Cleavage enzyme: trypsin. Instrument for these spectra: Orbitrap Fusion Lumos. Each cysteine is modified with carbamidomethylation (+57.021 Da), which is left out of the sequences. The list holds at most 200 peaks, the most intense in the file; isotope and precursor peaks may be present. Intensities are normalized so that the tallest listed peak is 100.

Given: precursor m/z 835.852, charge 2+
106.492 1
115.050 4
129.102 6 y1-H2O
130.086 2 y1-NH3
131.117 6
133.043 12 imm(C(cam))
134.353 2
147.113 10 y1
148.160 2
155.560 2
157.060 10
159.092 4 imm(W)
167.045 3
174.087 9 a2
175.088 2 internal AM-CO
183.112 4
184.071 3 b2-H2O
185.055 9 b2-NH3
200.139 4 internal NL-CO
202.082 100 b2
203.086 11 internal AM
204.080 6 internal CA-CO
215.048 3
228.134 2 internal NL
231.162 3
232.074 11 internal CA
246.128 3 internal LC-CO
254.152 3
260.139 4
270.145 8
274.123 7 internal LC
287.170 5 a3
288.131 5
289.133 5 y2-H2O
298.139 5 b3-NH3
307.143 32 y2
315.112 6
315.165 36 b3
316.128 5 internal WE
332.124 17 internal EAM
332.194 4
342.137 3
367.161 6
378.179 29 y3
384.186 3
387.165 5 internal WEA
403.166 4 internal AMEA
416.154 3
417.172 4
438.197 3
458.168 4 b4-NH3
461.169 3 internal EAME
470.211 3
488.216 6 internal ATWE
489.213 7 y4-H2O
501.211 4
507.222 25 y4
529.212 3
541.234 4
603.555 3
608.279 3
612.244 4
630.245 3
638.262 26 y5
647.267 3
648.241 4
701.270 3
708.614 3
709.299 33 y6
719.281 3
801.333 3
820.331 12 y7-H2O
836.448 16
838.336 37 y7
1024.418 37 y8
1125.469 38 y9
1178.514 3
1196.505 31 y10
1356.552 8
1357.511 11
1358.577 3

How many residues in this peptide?
It has 14 residues.

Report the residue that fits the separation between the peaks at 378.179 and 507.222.
The peaks are 129.043 apart, matching glutamate (E) with residue mass 129.043.

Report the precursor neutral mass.
It comes to 1669.689 Da, via (m/z − 1.00728) × 2.

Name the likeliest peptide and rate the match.
* SNLCATWEAMEACK (very high)

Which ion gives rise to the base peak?
For m/z 202.082, the assignment is b2: the first 2 residues (SN), charge 1+.

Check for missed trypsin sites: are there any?
Count: 0.

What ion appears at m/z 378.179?
m/z 378.179 is labelled y3, which refers to the last 3 residues (ACK), charge 1+.